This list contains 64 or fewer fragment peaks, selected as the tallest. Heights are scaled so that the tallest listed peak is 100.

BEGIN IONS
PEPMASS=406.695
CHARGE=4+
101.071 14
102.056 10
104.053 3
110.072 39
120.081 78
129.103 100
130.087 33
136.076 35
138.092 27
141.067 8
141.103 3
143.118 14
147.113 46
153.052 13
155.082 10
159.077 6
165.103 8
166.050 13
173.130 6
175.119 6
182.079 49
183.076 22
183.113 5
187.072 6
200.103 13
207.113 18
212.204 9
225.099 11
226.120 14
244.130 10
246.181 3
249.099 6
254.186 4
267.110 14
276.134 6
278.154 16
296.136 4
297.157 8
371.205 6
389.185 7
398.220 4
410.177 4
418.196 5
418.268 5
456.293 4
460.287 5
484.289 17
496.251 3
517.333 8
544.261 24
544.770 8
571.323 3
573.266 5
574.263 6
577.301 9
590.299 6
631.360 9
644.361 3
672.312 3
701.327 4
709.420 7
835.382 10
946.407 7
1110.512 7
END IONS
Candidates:
1. AQADKFQYQHEMK [firm, 99%]
Theoretical neutral mass: 1622.7511 Da | Bonds covered: 7 of 12 | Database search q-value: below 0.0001 | Source protein: tRNA uridine 5-carboxymethylaminomethyl modification enzyme MnmG (mnmG, P25812) | Location: 98-110 | Residues whose order the peaks leave open: A1-Q2, A3-K5, F6-Q7, H10-E11
Matched peaks: 147.113 is y1+ | 278.154 is y2+ | 544.261 is y4+ | 672.312 is y5+ | 835.382 is y6+ | 418.196 is y6++ | 1110.512 is y8+ | 200.103 is b2+ | 129.103 is y1-H2O+ | 130.087 is y1-NH3+ | 389.185 is y3-H2O+ | 946.407 is y7-NH3+ | 183.076 is b2-NH3+ | 496.251 is b5-H2O+ | 159.077 is internal-AD-CO | 187.072 is internal-AD | 244.130 is internal-DK | 249.099 is internal-HE-H2O | 267.110 is internal-HE | 276.134 is internal-FQ | 101.071 is imm. Q | 102.056 is imm. E | 104.053 is imm. M | 110.072 is imm. H | 120.081 is imm. F | 136.076 is imm. Y

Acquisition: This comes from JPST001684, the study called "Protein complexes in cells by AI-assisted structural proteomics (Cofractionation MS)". The sample was obtained from Bacillus subtilis subsp. subtilis str. 168. Experimental condition: strain: 168. Enzyme: trypsin. The data come from Q Exactive.